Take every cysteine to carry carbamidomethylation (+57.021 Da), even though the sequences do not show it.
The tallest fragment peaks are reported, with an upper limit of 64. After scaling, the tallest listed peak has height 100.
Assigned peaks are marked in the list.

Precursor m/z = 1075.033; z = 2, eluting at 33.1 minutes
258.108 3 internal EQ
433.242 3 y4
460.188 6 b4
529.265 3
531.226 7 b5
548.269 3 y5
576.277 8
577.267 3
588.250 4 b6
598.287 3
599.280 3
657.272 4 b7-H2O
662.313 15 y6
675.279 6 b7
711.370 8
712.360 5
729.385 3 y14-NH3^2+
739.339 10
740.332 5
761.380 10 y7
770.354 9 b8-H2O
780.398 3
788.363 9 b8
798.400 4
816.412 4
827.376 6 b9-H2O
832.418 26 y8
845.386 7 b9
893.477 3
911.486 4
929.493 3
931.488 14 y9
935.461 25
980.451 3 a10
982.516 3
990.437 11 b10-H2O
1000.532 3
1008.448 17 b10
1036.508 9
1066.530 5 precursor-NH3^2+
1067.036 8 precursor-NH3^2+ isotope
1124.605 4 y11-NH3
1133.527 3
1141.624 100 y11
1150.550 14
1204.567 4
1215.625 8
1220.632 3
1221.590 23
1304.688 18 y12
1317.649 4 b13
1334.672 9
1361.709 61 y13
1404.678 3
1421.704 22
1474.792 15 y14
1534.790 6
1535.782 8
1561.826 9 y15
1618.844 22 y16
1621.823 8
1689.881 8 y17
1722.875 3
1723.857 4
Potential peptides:
* AMEQAGSLGYPIVAVNDANTK (confidence 99%)
Elemental formula: C92H149N25O32S
Intensity explained: 65%
Taxon: Ferrimicrobium acidiphilum
Neutral mass: 2148.051 Da
Further peaks fit a co-eluting peptide: AELNTSLSLANTPVYSNNNK (2+), giving 529.265 -> b5, 576.277 -> y5, 739.339 -> y6, 816.412 -> b8, 929.493 -> b9, 935.461 -> y8, 1000.532 -> b10, 1036.508 -> y9, 1150.550 -> y10, 1215.625 -> b12, 1221.590 -> y11, 1334.672 -> y12, 1421.704 -> y13, 1534.790 -> y14, 1621.823 -> y15, 1722.875 -> y16

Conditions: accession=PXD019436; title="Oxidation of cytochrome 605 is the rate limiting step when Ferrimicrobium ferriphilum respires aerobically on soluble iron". Material from Ferrimicrobium acidiphilum DSM 19497 was analysed. Experimental condition: strain: DSM 19497; material: cells. The proteins underwent trypsin digestion. Instrument: Orbitrap Fusion; fragmentation: HCD.